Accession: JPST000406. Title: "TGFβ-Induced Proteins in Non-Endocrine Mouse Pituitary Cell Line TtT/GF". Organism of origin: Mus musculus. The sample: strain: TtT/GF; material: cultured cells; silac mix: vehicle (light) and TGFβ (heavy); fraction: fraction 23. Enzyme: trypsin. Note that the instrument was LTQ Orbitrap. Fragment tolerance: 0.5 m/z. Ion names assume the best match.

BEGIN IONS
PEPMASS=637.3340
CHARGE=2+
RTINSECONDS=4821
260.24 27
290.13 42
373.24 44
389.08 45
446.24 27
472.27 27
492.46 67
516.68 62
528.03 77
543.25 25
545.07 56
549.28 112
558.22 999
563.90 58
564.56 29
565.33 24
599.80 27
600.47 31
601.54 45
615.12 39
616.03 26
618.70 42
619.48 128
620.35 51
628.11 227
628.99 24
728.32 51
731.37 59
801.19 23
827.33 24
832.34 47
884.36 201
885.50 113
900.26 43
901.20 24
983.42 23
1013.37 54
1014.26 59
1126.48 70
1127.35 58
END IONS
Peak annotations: none
Top candidate: no peptide assigned
Neutral mass: 1272.653 Da